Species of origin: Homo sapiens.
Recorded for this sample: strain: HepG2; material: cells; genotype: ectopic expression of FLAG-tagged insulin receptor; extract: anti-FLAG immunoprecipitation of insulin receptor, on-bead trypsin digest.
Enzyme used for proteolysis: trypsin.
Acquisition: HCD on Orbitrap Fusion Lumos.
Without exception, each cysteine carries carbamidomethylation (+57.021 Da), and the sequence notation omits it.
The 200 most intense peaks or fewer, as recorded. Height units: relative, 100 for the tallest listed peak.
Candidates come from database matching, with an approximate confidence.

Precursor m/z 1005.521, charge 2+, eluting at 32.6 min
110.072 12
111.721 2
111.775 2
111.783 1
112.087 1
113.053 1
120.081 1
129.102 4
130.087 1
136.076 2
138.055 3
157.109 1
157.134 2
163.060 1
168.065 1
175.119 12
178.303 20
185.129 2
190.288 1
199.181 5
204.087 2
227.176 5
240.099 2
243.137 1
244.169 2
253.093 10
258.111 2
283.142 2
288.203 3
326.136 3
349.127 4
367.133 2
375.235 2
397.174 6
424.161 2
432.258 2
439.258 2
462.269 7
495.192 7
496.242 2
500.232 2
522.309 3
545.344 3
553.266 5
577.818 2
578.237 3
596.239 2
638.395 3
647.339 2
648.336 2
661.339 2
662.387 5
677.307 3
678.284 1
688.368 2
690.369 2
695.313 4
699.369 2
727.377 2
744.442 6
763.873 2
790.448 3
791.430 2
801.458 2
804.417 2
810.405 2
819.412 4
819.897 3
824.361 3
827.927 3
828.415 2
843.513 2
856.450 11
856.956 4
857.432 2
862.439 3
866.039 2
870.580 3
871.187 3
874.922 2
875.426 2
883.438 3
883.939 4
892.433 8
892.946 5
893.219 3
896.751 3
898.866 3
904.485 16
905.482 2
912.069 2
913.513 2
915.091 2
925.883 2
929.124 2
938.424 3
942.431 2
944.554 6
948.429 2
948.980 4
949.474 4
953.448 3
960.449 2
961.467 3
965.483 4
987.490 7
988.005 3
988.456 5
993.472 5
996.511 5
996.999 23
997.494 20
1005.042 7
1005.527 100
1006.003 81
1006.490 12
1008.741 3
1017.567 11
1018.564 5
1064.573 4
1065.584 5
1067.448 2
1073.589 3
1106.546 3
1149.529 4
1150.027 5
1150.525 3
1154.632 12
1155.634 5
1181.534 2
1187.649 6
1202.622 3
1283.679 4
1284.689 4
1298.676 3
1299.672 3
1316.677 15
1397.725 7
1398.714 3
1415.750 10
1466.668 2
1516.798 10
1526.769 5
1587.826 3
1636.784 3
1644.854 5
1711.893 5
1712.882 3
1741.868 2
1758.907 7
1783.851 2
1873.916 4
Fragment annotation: 175.119 = y1 | 288.203 = y2 | 375.235 = y3 | 462.269 = y4 | 662.387 = y6 | 790.448 = y7 | 904.485 = y8 | 1017.567 = y9 | 1154.632 = y10 | 577.818 = y10^2 | 1283.679 = y11 | 1397.725 = y12 | 699.369 = y12^2 | 1526.769 = y13 | 763.873 = y13^2 | 827.927 = y14^2 | 1783.851 = y15 | 892.433 = y15^2 | 948.980 = y16^2 | 227.176 = b2 | 727.377 = b6 | 993.472 = b8 | 1106.546 = b9 | 157.109 = y1-H2O | 690.369 = y12-H2O^2 | 1636.784 = y14-H2O | 819.412 = y14-NH3^2 | 883.438 = y15-H2O^2 | 883.939 = y15-NH3^2 | 199.181 = a2 | 996.511 = parent-H2O^2 | 996.999 = parent-NH3^2 | 1005.527 = parent^2 | 110.072 = immonium H | 112.087 = immonium R-NH3 | 905.482 = y8 M+1 | 949.474 = y16^2 M+1 | 997.494 = parent-NH3^2 M+1 | 1018.564 = y9 M+1 | 1155.634 = y10 M+1 | 1284.689 = y11 M+1
ID: ILEQENEHLNQTVSSLR
Confidence: 0.99
Modifications: none
Monoisotopic mass: 2009.0178 Da
Explained intensity: 41%
Protein: Girdin (CCDC88A, Q3V6T2)
Location: 555-571
Taxon: Homo sapiens
Observed mass: 2009.027 Da